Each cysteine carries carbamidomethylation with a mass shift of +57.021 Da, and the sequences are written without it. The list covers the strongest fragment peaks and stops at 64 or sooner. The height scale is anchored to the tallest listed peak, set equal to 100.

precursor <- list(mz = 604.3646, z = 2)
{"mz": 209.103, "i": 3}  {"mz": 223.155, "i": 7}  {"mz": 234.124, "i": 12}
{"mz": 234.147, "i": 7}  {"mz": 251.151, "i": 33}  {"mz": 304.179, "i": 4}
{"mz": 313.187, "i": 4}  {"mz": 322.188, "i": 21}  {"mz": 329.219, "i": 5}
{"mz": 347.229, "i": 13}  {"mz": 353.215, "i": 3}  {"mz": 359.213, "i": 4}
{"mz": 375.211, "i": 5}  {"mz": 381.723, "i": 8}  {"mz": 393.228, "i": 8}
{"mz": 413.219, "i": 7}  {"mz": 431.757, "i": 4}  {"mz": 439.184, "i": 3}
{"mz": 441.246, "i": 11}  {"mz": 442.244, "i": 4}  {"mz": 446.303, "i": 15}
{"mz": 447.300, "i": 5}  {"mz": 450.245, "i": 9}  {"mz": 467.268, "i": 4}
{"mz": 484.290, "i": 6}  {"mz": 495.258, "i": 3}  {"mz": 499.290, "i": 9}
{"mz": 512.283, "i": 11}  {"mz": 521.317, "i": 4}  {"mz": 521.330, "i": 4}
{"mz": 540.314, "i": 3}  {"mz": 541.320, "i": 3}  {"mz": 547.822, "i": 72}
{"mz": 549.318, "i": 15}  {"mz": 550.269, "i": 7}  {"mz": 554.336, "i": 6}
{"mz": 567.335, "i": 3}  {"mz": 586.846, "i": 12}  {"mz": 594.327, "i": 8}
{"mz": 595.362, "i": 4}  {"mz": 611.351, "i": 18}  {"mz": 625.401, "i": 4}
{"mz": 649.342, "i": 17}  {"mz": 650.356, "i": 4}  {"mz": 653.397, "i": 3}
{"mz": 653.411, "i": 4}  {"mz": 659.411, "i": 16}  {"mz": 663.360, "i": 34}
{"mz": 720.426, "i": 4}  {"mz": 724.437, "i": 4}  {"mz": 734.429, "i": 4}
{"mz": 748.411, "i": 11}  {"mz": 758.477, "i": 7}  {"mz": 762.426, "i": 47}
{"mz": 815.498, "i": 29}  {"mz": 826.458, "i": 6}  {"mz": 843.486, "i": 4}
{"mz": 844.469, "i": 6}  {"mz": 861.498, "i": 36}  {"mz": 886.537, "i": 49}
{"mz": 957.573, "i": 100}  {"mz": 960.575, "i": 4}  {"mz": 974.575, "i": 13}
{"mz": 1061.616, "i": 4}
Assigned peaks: 209.103 (HA internal), 223.155 (a2), 234.147 (y2), 251.151 (b2), 304.179 (b3-H2O), 313.187 (VNV internal), 322.188 (b3), 329.219 (y3-H2O), 347.229 (y3), 375.211 (b4-H2O), 381.723 (b8^2), 393.228 (b4), 446.303 (y4), 450.245 (b5), 547.822 (y11^2), 549.318 (b6), 595.362 (parent-H2O^2), 659.411 (y6), 663.360 (b7), 734.429 (a8), 758.477 (y7), 762.426 (b8), 815.498 (y8), 843.486 (b9-H2O), 844.469 (b9-NH3), 861.498 (b9), 886.537 (y9), 957.573 (y10), 974.575 (b10), 1061.616 (b11)
Likeliest peptide: LHAAGVNVVLSK
ID confidence: 0.99
Also possible: none in contention
Mass error: +5.1 ppm | Matched intensity: 73% | Bond coverage: 11 of 11 | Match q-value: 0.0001 | Precursor neutral mass: 1206.715 Da | Stretches of unproven order: none

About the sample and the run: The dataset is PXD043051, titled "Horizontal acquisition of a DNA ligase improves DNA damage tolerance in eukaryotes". Sample origin: Adineta vaga. Sample details: material: whole animal soluble protein extract. For digestion, trypsin was used. MS/MS acquired on timsTOF Pro.